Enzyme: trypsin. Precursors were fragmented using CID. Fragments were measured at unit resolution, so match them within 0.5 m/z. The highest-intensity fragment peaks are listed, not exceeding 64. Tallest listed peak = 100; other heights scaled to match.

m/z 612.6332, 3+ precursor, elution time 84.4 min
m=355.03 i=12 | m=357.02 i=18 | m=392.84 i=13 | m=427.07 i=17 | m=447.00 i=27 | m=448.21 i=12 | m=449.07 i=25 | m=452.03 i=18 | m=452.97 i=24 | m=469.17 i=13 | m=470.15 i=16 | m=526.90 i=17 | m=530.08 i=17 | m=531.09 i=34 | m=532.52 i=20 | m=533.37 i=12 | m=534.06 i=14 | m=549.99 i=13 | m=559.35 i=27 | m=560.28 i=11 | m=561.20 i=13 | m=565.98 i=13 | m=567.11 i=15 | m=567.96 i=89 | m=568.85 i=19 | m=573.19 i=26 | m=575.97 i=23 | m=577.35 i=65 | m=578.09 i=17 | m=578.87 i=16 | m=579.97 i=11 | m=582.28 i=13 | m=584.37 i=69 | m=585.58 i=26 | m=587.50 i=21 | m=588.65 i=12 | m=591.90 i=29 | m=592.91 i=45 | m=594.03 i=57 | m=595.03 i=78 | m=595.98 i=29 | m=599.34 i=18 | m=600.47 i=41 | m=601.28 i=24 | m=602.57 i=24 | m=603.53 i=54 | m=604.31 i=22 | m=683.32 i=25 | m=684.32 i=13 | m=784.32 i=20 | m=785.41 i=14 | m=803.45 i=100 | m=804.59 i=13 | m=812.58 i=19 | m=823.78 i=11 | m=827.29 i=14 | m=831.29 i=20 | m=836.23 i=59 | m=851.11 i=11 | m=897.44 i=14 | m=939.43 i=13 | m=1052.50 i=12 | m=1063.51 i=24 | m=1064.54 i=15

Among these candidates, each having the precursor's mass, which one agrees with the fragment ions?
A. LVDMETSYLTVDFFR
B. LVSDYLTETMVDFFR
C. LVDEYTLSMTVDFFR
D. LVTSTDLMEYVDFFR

A

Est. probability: 99%
Peak assignments:
ion	m/z
y3	469.17
y4	584.37
y5	683.32
y6	784.32
y7	897.44
y8(2+)	531.09
y13(2+)	812.58
b8	939.43
b8(2+)	470.15
b9	1052.50
b9(2+)	526.90
b10(2+)	577.35
b14(2+)	831.29